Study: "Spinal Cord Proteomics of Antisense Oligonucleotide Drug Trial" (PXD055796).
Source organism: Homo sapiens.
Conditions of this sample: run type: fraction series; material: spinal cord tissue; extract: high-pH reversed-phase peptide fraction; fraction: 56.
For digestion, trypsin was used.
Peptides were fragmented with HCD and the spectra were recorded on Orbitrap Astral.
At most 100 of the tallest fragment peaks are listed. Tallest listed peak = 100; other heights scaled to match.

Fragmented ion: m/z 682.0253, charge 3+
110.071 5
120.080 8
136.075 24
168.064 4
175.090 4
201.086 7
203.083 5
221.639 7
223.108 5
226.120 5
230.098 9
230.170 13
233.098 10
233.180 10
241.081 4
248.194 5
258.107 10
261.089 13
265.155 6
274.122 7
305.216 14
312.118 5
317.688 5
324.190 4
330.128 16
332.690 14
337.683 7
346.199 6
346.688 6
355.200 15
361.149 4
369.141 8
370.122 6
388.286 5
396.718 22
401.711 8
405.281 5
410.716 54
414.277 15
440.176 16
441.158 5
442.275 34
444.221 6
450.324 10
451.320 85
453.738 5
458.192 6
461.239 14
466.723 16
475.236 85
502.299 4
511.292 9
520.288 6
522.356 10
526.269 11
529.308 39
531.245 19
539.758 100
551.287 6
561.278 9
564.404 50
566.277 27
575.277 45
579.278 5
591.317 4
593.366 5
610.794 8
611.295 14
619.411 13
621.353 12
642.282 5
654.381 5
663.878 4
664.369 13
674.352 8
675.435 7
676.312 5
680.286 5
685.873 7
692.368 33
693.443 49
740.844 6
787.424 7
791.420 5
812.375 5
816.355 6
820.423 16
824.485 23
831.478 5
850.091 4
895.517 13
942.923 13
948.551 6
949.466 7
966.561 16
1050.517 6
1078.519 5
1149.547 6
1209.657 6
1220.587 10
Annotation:
  539.76 b6++
  475.24 b5++
  451.32 y1
  410.72 b4++
  564.40 y2
  693.44 y3
  575.28 b7++
  529.31 b2
  442.28 b1
  692.37 b3
  566.28 b7-H2O++
  136.08 imm Y
  824.49 y4
  531.25 b6-NH3++
  466.72 b5-NH3++
  820.42 b4
  330.13 internal-EEA
  966.56 y6
  414.28 a1
  305.22 tag ion
  664.37 a3
  261.09 internal-ME
  895.52 y5
  258.11 internal-QE
  1220.59 b8
  511.29 b2-H2O
  674.35 b3-H2O
  401.71 b4-H2O++
  610.79 b8++
  675.44 y3-H2O
  274.12 internal-AAM
  337.68 b3-H2O++
  201.09 internal-EA
  221.64 b1++
  949.47 b5
  1149.55 b7
  1050.52 a6
  948.55 y6-H2O
  346.69 b3++
  740.84 b10++
  265.16 b2++
  1078.52 b6
  312.12 internal-EEA-H2O
  203.08 internal-AM
  110.07 imm H
  676.31 b9++
  175.09 internal-AM-CO
Candidate: [TMTpro]-HSYQEEAAMELK[TMTpro]
Assignment confidence: 99%
PTMs: a TMTpro tag on the N-terminus and a TMTpro tag on K12
Elemental formula: C77[13C]14H144N18[15N]4O28S
Bonds covered: 11 of 11
Protein match: Myelin-oligodendrocyte glycoprotein (MOG, Q16653)
Position in protein: 132-143
Protein's organism: Homo sapiens
Specificity: one end was not made by the enzyme
Order not fixed by the main ion series: none